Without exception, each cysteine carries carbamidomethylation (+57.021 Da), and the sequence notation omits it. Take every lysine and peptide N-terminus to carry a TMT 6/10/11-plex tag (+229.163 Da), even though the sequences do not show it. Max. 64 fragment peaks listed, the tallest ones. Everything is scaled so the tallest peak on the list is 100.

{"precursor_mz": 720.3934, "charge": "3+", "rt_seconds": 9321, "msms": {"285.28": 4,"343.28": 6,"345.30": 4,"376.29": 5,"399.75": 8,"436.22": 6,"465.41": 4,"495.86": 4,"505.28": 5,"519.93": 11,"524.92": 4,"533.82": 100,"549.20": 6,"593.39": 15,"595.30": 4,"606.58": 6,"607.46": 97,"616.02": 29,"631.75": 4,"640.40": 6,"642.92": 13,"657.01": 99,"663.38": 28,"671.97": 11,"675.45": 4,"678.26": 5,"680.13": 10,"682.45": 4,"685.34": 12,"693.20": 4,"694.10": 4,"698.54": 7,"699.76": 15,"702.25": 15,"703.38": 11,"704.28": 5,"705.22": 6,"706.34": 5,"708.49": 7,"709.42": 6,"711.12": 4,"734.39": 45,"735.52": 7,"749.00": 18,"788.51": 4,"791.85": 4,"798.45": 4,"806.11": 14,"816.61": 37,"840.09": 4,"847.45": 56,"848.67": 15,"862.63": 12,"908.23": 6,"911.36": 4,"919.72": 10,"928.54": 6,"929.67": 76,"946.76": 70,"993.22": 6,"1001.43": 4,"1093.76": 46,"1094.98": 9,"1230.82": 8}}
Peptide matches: {"DCPTIIHFVLANINFR": "very high"}
Formula: C96[13C]4H156N25[15N]O25S | Monoisotopic mass: 2158.1560 Da | Share of listed intensity explained: 74% | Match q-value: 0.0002 | Species: Homo sapiens | Measured neutral mass: 2158.158 Da
Annotated peaks:
  345.30 b1
  436.22 y3
  505.28 b2
  533.82 b7++
  607.46 b8++
  616.02 y10++
  657.01 b9++
  663.38 y5
  685.34 b4-H2O
  734.39 y6
  735.52 y6 iso1
  749.00 b11++
  798.45 b5-H2O
  806.11 b12++
  816.61 b5
  847.45 y7
  862.63 b13++
  908.23 y15++
  919.72 b14++
  929.67 b6
  946.76 y8
  993.22 b15++
  1093.76 y9
  1230.82 y10

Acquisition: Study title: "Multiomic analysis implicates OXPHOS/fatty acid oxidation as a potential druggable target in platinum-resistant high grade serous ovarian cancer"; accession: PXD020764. The sample comes from Homo sapiens. Cell lysates digested, acetyl-lysine peptides enriched with an antibody, TMT-10plex labelled with a pooled bridge channel, analysed by LC-MS/MS on an Orbitrap Fusion. Sample conditions: material: cells; health: high grade serous ovarian cancer; extract: acetyl-lysine peptide enrichment (acetylome); multiplexed conditions: cell line pairs (platinum-sensitive and resistant), carboplatin 8 h, 24 h or vehicle, plus bridge channel. Protease for the digest: trypsin. Note that the data were acquired on Orbitrap Fusion with CID fragmentation. Low-resolution MS/MS; allow 0.5 m/z on fragment masses.